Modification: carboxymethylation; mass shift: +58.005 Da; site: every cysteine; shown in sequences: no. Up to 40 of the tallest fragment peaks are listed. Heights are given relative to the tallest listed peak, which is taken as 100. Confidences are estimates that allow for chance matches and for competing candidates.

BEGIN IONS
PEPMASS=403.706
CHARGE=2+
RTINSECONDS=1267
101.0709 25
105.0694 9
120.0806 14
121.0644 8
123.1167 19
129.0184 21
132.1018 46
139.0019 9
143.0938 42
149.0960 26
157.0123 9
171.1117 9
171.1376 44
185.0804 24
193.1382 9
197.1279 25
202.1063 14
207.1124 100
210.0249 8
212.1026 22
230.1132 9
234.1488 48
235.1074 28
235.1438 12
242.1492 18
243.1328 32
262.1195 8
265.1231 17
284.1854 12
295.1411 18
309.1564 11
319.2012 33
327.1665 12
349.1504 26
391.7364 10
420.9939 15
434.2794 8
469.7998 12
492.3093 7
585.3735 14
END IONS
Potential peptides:
- SFNPTQL | 80%
Observed mass: 805.397 Da
Identified fragments: {"y1": 132.10, "b2": 235.11, "b3": 349.15, "y2-H2O": 242.15, "y2-NH3": 243.13, "a2": 207.11, "int PTQ-H2O": 309.16, "int PTQ": 327.17, "imm Q": 101.07, "imm F": 120.08}

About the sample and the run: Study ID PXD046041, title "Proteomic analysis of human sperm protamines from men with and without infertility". Taxonomy: Homo sapiens. The study assesses protamine isoforms and post-translational modifications in human sperm to find how they differ in infertile men with reduced sperm motility or low sperm count. Sperm from fertile normozoospermic men, infertile asthenozoospermic men and infertile oligoasthenoteratozoospermic men were analysed by top-down and bottom-up LC-MS. These bottom-up runs digest gel-isolated protamine bands with trypsin, chymotrypsin or elastase. The sample: material: sperm; extract: acid-extracted protamines, gel bands of protamine 1 and 2. The peptides come from proteins digested with chymotrypsin. Run on Orbitrap Fusion Lumos.